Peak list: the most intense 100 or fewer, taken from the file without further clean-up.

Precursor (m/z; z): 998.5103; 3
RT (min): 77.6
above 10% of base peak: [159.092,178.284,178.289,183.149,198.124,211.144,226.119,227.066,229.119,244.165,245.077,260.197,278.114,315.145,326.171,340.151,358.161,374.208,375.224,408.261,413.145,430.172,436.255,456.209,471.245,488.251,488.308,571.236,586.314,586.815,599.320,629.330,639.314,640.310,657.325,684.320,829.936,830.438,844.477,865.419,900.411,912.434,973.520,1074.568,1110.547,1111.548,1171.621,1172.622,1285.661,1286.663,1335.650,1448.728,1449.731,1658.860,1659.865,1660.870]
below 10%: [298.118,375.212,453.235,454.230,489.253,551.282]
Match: EDLIWQDPLPQPIYNPTEQDIIDLK
How sure: high
Mods: none; Molecular formula: C137H209N31O44; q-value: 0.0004; Source protein: Catalase-peroxidase 1 (katG1, Q7A978); Protein positions: 430-454; Species: Escherichia coli; Order not fixed by the main ion series: E1-D2, Q6-D7, P8-L9, P10-Q11, P12-I13, Q19-I21, L24-K25
What each peak is: W immonium (159.092) | int PL-28 (183.149) | int PQ-28 (198.124) | int PL (211.144) | int PQ (226.119) | b2-18 (227.066) | int DL (229.119) | b2 (245.077) | y2 (260.197) | int YN (278.114) | int WQ (315.145) | int DPL (326.171) | b3-18 (340.151) | b3 (358.161) | int PIY (374.208) | int PIY 13C (375.212) | y3 (375.224) | int WQD (430.172) | int PLPQ (436.255) | b4-18 (453.235) | int QDPL (454.230) | int PTEQ (456.209) | b4 (471.245) | int PIYN (488.251) | y4 (488.308) | int PIYN 13C (489.253) | int PTEQD (571.236) | y10^2+ (586.314) | y10^2+ 13C (586.815) | int PQPIY (599.320) | a5 (629.330) | b5-18 (639.314) | b5 (657.325) | int PTEQDI (684.320) | y14^2+ (829.936) | y14^2+ 13C (830.438) | y7 (844.477) | b7 (900.411) | y8 (973.520) | y9 (1074.568) | b9 (1110.547) | b9 13C (1111.548) | y10 (1171.621) | y10 13C (1172.622) | y11 (1285.661) | y11 13C (1286.663) | b11 (1335.650) | y12 (1448.728) | y12 13C (1449.731) | y14 (1658.860) | y14 13C (1659.865) | y14 13C2 (1660.870)

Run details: Origin (species): Escherichia coli. Recorded for this sample: run type: fraction series; strain: K12; material: affinity pull-down eluate from cell lysate; genotype: SPA-tagged nusG; treatment: anti-FLAG pull-down, bait NusG; extract: sulfo-SDA crosslinked tryptic peptides, peptide size exclusion fraction; fraction: SEC fraction 06. Enzyme used for proteolysis: trypsin. Mass spectrometer: Orbitrap Fusion Lumos.